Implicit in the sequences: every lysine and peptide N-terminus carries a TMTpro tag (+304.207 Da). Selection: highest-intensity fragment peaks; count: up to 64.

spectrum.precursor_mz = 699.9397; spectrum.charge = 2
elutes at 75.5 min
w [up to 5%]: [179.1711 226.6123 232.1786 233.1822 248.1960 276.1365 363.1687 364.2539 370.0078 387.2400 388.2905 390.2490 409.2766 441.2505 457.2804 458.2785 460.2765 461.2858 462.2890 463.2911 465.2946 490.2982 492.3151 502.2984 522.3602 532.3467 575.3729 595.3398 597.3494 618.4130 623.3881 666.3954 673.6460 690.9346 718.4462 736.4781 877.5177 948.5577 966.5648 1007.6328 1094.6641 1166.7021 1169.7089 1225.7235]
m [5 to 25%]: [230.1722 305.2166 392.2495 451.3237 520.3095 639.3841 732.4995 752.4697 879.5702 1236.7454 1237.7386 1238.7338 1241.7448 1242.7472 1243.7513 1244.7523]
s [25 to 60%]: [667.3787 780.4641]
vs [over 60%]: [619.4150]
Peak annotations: 276.1365 = internal QF; 305.2166 = tag ion; 364.2539 = a(1); 392.2495 = b(1); 451.3237 = y(1); 492.3151 = a(2); 502.2984 = b(2)-H2O; 520.3095 = b(2); 522.3602 = y(2); 619.4150 = y(3); 639.3841 = a(3); 667.3787 = b(3); 690.9346 = parent-H2O++; 732.4995 = y(4); 752.4697 = a(4); 780.4641 = b(4); 877.5177 = b(5); 879.5702 = y(5); 948.5577 = b(6); 1007.6328 = y(6)
Leading candidate: SQFLPAK, probability 0.99
Modifications: only the fixed ones; Calculated monoisotopic mass: 1397.8528 Da; Error: +8.6 ppm; Species: Mus musculus; Neutral mass: 1397.865 Da

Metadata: The sample derives from Mus musculus. Neocortex tissue fractions run on short gels, in-gel trypsin digestion, TMT 18-plex labelling, pooling, basic pH reverse phase fractionation, nano C18 LC-MS/MS (90 min gradient) in data-dependent HCD mode on an Orbitrap. Sample conditions: run type: fraction series; material: neocortex; fraction: basic pH fraction 20. Protein digestion was performed with trypsin. MS2 spectra: HCD, acquired on Orbitrap Exploris 480.